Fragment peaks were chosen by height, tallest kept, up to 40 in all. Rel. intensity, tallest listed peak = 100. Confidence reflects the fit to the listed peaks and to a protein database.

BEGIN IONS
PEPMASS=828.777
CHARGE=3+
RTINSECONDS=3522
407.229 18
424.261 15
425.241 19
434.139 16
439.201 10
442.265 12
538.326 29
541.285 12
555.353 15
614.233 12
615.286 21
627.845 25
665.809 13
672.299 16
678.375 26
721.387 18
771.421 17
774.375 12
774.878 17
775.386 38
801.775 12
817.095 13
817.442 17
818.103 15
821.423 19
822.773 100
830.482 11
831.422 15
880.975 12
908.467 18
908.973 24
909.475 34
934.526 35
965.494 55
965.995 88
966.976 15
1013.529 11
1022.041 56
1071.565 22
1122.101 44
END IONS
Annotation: 721.387 = y13++, 908.467 = y17++, 965.494 = y18++, 1022.041 = y19++, 1071.565 = y20++, 1122.101 = y21++, 442.265 = b4, 555.353 = b5, 1013.529 = y19-NH3++, 424.261 = b4-H2O, 425.241 = b4-NH3, 538.326 = b5-NH3, 822.773 = p-H2O+++, 908.973 = y17++ 13C, 909.475 = y17++ 13C2, 965.995 = y18++ 13C
Putative peptide: QLTVLNGAM(ox)VSTPHYSPGLLIEK
P(correct): 90%
Elemental formula: C111H182N28O34S
Monoisotopic mass: 2483.3094 Da
Bond coverage: 6 of 22
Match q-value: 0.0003
Neutral mass: 2483.309 Da
Residues whose order the peaks leave open: Q1-L2, G7-V10, S11-K23

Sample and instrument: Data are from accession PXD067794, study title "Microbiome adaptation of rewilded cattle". Source organism: Bos taurus. Conditions of this sample: material: feces; setting: rewilded free-ranging herd, forest and coastal foraging; extract: microbial cell protein, in-gel tryptic digest. Protein digestion was performed with trypsin. Source instrument: timsTOF Pro.